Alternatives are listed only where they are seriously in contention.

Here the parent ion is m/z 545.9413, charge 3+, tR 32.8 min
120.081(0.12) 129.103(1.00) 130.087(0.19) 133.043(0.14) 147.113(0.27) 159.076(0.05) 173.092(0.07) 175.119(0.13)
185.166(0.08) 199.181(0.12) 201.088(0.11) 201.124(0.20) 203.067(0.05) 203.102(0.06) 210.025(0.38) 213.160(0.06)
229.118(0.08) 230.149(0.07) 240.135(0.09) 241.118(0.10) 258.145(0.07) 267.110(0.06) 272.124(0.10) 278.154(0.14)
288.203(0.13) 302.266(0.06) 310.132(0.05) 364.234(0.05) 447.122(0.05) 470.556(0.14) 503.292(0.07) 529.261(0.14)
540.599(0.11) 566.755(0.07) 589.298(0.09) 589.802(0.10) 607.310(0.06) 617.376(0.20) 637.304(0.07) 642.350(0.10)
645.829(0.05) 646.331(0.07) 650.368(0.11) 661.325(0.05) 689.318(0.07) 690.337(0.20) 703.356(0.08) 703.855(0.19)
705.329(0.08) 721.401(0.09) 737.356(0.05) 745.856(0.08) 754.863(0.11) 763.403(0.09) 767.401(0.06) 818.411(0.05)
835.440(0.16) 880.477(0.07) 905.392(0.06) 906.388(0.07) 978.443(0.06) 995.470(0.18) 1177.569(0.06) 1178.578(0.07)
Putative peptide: LLHEGEGHGVTVEMK (0.90)
Chemical formula: C70H114N20O23S; Mass error: -4.0 ppm; Explained intensity: 32%; Source protein: Small nuclear ribonucleoprotein Sm D3 (SmD3, D7G5C0); Protein positions: 10-24
Interpreted peaks:
y1-H2O	129.103
y1-NH3	130.087
y1	147.113
a2	199.181
y2	278.154
b3	364.234
y13^3	470.556
y5-H2O	589.298
y5	607.310
b6-H2O	661.325
y13^2	705.329
y7	763.403
parent^2	818.411

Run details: The biological source of the sample is Ectocarpus siliculosus. The digest was prepared with trypsin. Mass spectrometer Q Exactive HF-X, fragmentation HCD.